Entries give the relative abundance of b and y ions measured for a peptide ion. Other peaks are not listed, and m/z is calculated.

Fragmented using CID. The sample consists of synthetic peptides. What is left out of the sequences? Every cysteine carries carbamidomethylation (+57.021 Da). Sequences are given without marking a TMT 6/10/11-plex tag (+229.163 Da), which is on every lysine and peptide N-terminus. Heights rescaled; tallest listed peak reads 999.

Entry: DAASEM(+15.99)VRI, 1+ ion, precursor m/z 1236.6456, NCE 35
892.456: 999 y(8); 1105.551: 84 b(8); 534.307: 32 y(4); 703.346: 32 b(5); 949.450: 21 b(7);
750.381: 11 y(6); 821.419: 11 y(7); 850.381: 11 b(6)

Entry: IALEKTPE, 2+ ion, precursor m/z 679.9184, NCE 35
557.865: 999 b(6)++; 606.392: 709 b(7)++; 1016.583: 509 y(7); 656.418: 360 b(4); 507.342: 300 b(5)++;
414.291: 240 b(2); 703.419: 240 y(4); 343.254: 230 b(1); 527.375: 210 b(3); 945.545: 200 y(6);
832.461: 160 y(5); 473.276: 110 y(6)++; 245.113: 80 y(2); 1114.724: 70 b(6); 508.795: 30 y(7)++;
1013.676: 30 b(5); 346.161: 20 y(3); 352.213: 20 y(4)++

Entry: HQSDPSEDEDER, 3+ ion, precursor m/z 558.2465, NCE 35
349.177: 999 b(4)++; 685.289: 959 b(10)++; 304.162: 609 y(2); 976.385: 330 y(8); 488.696: 180 y(8)++;
697.347: 180 b(4); 248.147: 130 b(2)++; 505.741: 70 b(7)++; 548.231: 70 y(4); 749.810: 70 b(11)++;
175.119: 60 y(1); 441.219: 30 b(6)++; 563.254: 30 b(8)++; 627.775: 30 b(9)++; 663.258: 30 y(5);
546.210: 20 y(9)++; 792.301: 20 y(6); 419.188: 10 y(3)

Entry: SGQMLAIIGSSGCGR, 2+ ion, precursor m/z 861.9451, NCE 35
817.444: 999 b(6); 930.528: 852 b(7); 977.483: 631 y(10); 746.407: 620 b(5); 680.278: 599 y(7);
793.362: 579 y(8); 633.323: 515 b(4); 1043.612: 484 b(8); 906.446: 421 y(9); 1090.567: 400 y(11);
502.282: 389 b(3); 1221.608: 273 y(12); 1406.688: 189 y(14); 1100.634: 137 b(9); 623.257: 95 y(6);
1187.666: 84 b(10); 1548.771: 84 b(14); 374.224: 74 b(2); 536.225: 74 y(5); 317.202: 63 b(1);
1349.666: 63 y(13); 449.193: 53 y(4); 392.171: 32 y(3); 489.245: 32 y(10)++; 1274.698: 32 b(11);
1331.719: 32 b(12); 675.337: 21 y(13)++; 703.848: 21 y(14)++; 1491.750: 21 b(13); 397.185: 11 y(8)++;
545.787: 11 y(11)++; 611.308: 11 y(12)++

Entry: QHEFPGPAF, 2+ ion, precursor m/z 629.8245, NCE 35
771.399: 999 b(4); 488.250: 719 y(5); 547.285: 589 b(8)++; 925.473: 130 b(6); 463.240: 120 b(6)++;
334.176: 90 y(3); 495.288: 90 b(2); 511.766: 70 b(7)++; 386.203: 40 b(4)++; 624.330: 40 b(3);
358.229: 30 b(1); 391.198: 30 y(4); 635.319: 30 y(6); 434.729: 20 b(5)++; 868.451: 20 b(5)

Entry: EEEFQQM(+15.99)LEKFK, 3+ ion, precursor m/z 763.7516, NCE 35
440.805: 999 y(3)++; 523.344: 666 y(2); 617.298: 666 b(3); 376.276: 333 y(1); 488.255: 333 b(2);
892.425: 333 b(5); 957.490: 333 b(11)++

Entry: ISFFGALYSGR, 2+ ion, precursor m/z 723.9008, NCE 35
1104.547: 999 y(10); 965.566: 476 b(7); 852.482: 452 b(6); 343.254: 345 b(1); 870.447: 309 y(8);
1017.515: 274 y(9); 577.355: 226 b(3); 430.286: 178 b(2); 781.445: 155 b(5); 1128.629: 155 b(8);
595.320: 83 y(5); 666.357: 83 y(6); 482.236: 71 y(4); 1215.661: 71 b(9); 1272.683: 71 b(10);
319.172: 24 y(3); 509.261: 12 y(9)++